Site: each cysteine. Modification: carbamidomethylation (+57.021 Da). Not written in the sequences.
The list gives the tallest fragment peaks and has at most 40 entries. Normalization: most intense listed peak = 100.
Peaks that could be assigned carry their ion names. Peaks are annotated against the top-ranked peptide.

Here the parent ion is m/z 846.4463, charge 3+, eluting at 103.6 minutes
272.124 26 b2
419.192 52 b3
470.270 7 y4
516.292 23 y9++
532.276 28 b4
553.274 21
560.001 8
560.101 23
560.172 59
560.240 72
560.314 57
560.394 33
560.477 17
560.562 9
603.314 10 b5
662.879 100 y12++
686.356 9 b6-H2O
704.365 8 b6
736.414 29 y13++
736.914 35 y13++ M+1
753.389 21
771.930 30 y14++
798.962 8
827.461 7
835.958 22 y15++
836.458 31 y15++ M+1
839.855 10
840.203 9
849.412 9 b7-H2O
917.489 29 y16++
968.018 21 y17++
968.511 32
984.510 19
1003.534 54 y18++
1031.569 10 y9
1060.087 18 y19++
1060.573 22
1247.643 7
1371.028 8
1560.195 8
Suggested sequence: (+43.01)-DLFIATYQAFPPVPNPPRPPTR
ID confidence: 99%
Monoisotopic mass: 2536.3227 Da; Source protein: Beta-arrestin-2 (ARRB2, P32121); Location: 79-100

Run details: In terms of species, the sample is from Homo sapiens. Sample conditions: strain: NB4; material: cells; medium: RPMI-1640; method: label-free nanoLC-MS/MS, Q Exactive, Top10 HCD. Digestion protease: trypsin. Which fragmentation method? HCD.